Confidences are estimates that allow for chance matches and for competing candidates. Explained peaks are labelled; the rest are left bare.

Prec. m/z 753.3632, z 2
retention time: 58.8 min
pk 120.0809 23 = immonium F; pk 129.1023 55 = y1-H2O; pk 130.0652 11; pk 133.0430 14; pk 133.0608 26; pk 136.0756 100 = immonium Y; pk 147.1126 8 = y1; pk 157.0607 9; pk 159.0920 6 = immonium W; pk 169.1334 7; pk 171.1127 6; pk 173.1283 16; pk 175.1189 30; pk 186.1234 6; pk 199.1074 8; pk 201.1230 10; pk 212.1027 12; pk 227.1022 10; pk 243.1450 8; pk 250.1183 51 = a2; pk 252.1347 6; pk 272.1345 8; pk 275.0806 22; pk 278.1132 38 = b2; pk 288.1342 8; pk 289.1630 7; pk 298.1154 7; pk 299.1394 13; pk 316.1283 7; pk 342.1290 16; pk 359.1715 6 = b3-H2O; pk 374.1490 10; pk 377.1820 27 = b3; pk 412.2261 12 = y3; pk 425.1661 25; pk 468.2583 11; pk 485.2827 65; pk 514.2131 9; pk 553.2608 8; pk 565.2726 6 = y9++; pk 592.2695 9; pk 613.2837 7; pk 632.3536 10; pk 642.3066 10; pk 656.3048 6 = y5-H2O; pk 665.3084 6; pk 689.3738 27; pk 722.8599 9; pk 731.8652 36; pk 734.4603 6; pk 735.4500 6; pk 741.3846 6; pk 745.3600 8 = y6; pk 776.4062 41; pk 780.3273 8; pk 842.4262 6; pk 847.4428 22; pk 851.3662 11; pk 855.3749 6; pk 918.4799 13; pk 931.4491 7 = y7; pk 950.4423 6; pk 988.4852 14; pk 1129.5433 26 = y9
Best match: NYVPTWAFDHQK
P(correct): 99%
Not ruled out: none
Molecular formula: C71H96N18O19
Monoisotopic mass: 1504.7099 Da
Precursor mass error: +1.3 ppm
Intensity explained: 37%
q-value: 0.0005
Source protein: Xyloglucan endotransglucosylase/hydrolase protein 4 (XTH4, Q39099)
Position in protein: 38-49
Organism: Arabidopsis thaliana
Precursor neutral mass: 1504.712 Da
Residues the ladder does not order: N1-Y2, P4-T5, A7-D9, H10-Q11

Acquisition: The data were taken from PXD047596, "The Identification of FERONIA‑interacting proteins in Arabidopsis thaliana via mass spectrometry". Origin (species): Arabidopsis thaliana. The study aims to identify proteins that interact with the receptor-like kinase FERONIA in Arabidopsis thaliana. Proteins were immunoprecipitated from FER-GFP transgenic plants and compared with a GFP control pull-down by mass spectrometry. Digestion of the proteins employed trypsin. Spectra were recorded on Q Exactive HF-X using HCD fragmentation.